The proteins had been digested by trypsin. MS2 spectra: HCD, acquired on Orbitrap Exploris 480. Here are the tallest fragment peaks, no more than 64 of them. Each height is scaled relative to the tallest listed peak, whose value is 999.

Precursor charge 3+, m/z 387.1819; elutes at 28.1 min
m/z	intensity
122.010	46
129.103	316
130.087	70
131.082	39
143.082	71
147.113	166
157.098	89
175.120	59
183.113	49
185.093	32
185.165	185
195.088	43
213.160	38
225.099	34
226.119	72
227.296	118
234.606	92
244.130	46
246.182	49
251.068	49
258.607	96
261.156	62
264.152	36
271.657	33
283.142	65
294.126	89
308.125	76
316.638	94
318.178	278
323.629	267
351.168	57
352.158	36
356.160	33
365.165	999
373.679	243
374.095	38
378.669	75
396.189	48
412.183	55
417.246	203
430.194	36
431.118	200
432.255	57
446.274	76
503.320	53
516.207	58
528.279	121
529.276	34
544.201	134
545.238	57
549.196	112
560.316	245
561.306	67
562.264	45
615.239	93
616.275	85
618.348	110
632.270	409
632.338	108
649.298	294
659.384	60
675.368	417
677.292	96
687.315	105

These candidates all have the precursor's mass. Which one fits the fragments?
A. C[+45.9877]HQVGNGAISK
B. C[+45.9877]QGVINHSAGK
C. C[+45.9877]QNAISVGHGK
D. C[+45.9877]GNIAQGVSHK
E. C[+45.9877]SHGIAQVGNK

Chosen: E (C[+45.9877]SHGIAQVGNK). Matched b and y ions per candidate: 1 for A, 1 for B, 1 for C, 2 for D and 10 for E.

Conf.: 99%
Assigned peaks: a1+ = 122.010 | y1-H2O+ = 129.103 | y1-NH3+ = 130.087 | y2++ = 131.082 | y1+ = 147.113 | y2-NH3+ = 244.130 | y2+ = 261.156 | b6++ = 308.125 | y3+ = 318.178 | b3+ = 374.095 | y4+ = 417.246 | b4+ = 431.118 | a5+ = 516.207 | y5-NH3+ = 528.279 | b5+ = 544.201 | b6+ = 615.239